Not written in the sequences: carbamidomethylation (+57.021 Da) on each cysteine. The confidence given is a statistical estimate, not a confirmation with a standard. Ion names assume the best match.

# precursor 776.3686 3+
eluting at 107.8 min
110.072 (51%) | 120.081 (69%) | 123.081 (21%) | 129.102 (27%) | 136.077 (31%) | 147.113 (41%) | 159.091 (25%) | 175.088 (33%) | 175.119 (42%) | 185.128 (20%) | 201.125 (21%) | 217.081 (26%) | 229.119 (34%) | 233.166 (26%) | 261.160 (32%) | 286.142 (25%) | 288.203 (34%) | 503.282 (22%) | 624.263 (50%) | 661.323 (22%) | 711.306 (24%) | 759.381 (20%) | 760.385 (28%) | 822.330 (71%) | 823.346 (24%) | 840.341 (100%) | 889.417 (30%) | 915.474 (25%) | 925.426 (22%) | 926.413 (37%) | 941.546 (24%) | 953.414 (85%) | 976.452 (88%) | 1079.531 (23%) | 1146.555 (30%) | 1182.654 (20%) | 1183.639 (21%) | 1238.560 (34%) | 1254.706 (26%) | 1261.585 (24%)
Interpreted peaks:
mz,ion
147.113,y1 +K
503.282,y4 +NLE
760.385,y6 +QE
889.417,y7 +E
976.452,y8 +S
1146.555,y10 +GL
1261.585,y11 +D
624.263,b5
711.306,b6 +S
840.341,b7 +E
953.414,b8 +I
1238.560,b11 +IDG
129.102,y1-H2O
822.330,b7-H2O
925.426,a8
201.125,internal LS
217.081,internal SE
229.119,internal EV
286.142,internal IDG
110.072,Imm-H
Top candidate: [Acetyl]-SEHEVSEIIDGLSEQENLEK
Chance of being right: 0.45
Neutral mass: 2326.084 Da

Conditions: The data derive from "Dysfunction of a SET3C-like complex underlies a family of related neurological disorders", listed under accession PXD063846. The sample was prepared from Mus musculus. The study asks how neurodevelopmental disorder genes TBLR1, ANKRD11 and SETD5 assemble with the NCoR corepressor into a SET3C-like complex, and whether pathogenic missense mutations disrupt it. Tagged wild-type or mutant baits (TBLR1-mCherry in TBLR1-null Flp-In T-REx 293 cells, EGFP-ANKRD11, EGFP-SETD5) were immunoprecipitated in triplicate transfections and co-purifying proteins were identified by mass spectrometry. The sample: strain: Flp-In T-REx 293; material: cells; genotype: TBLR1 knockout; treatment: bait: wild-type TBLR1-mCherry. Digest: trypsin. The spectra were recorded with HCD fragmentation.